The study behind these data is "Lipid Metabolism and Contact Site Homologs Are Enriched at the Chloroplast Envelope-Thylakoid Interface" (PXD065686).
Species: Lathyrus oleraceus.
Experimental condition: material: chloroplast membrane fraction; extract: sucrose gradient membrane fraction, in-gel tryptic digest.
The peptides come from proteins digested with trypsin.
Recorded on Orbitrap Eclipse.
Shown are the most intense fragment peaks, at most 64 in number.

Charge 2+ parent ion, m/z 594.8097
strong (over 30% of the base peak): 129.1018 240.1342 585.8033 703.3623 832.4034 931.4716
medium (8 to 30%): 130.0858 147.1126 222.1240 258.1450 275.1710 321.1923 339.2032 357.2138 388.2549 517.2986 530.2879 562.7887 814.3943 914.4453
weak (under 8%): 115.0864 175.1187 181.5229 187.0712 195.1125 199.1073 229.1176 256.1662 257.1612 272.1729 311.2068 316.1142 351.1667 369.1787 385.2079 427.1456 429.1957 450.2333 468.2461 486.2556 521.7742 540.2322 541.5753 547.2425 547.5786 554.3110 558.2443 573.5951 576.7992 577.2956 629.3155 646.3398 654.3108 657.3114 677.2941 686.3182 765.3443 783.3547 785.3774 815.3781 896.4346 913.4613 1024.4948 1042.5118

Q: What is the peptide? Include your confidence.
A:
1. EKVEGEELQK - high, 99%

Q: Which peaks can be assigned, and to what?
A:
- 147.1126: y1
- 275.1710: y2
- 388.2549: y3
- 517.2986: y4
- 646.3398: y5
- 703.3623: y6
- 832.4034: y7
- 931.4716: y8
- 530.2879: y9^2
- 258.1450: b2
- 357.2138: b3
- 486.2556: b4
- 914.4453: b8
- 1042.5118: b9
- 129.1018: y1-H2O
- 130.0858: y1-NH3
- 257.1612: y2-H2O
- 629.3155: y5-NH3
- 814.3943: y7-H2O
- 815.3781: y7-NH3
- 913.4613: y8-H2O
- 521.7742: y9-NH3^2
- 240.1342: b2-H2O
- 339.2032: b3-H2O
- 468.2461: b4-H2O
- 654.3108: b6-H2O
- 783.3547: b7-H2O
- 896.4346: b8-H2O
- 1024.4948: b9-H2O
- 585.8033: precursor-H2O^2
- 187.0712: int. EG
- 229.1176: int. VE
- 316.1142: int. EGE
- 429.1957: int. GEEL

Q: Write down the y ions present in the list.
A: y1, y2, y3, y4, y5, y6, y7, y8 and y9.

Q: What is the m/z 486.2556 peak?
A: m/z 486.2556 is identified as b4, representing the first 4 residues (EKVE), charge 1+.